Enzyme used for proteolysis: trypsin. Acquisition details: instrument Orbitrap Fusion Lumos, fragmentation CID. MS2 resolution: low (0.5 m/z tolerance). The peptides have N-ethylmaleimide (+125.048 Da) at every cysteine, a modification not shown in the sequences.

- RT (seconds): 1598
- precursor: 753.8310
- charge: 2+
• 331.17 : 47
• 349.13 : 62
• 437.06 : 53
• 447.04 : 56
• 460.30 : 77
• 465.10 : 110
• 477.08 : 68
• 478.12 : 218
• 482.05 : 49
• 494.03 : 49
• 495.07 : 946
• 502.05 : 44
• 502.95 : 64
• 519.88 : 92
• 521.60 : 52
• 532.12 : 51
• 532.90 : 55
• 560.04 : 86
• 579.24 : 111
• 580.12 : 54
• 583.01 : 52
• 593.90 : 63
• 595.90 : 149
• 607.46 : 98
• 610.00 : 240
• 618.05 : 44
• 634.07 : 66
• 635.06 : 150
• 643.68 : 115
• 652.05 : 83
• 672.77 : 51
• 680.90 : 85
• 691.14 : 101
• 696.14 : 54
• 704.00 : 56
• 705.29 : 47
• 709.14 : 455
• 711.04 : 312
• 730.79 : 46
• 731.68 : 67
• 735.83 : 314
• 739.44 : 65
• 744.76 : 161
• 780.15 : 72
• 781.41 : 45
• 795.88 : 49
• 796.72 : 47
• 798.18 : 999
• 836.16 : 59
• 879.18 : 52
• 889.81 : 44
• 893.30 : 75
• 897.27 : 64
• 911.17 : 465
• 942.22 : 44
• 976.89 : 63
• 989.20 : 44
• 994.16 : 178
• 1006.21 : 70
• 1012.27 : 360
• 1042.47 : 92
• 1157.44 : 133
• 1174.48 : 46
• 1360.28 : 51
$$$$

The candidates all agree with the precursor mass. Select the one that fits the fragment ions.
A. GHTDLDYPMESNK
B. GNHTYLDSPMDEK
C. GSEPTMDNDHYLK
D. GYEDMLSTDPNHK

The answer is GYEDMLSTDPNHK, option D.

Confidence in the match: 0.99
Assigned peaks:
495.07  y4
610.00  y5
711.04  y6
798.18  y7
911.17  y8
1042.47  y9
521.60  y9++
1157.44  y10
579.24  y10++
643.68  y11++
465.10  b4
595.90  b5
709.14  b6
897.27  b8
1012.27  b9
1360.28  b12
680.90  b12++
477.08  y4-H2O
478.12  y4-NH3
780.15  y7-H2O
893.30  y8-H2O
447.04  b4-H2O
691.14  b6-H2O
879.18  b8-H2O
994.16  b9-H2O
437.06  a4
744.76  p-H2O++